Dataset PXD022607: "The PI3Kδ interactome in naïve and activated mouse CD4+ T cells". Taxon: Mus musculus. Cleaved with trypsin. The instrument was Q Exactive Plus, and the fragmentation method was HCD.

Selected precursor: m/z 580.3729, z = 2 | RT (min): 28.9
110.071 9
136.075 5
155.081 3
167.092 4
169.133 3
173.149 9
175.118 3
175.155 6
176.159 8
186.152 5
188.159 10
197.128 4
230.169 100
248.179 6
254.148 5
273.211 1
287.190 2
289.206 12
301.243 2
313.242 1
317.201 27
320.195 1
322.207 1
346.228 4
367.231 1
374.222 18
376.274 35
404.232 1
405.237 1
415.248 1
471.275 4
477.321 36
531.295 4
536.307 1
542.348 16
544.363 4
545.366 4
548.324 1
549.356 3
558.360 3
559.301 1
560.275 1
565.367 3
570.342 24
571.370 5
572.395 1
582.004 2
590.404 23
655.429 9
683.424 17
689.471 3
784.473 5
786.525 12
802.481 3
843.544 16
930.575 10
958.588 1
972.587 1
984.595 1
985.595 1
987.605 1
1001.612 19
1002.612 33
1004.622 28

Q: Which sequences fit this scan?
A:
1) (+229.16)-SGPVITK(+229.16) (very strong, 99%)

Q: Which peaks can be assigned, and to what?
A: 155.081 (internal-GP), 169.133 (internal-PV-CO), 197.128 (internal-PV), 230.169 (cleaved tag), 254.148 (internal-GPV), 289.206 (a1), 317.201 (b1), 346.228 (a2), 367.231 (internal-GPVI), 374.222 (b2), 376.274 (y1), 471.275 (b3), 477.321 (y2), 542.348 (a4), 570.342 (b4), 571.370 (prec-H2O++), 572.395 (y3-H2O), 590.404 (y3), 655.429 (a5), 683.424 (b5), 689.471 (y4), 784.473 (b6), 786.525 (y5), 843.544 (y6)

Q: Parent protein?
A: Protein lin-54 homolog (Lin54, Q571G4), residues 238 to 244; number of other genes with the same peptide: 1.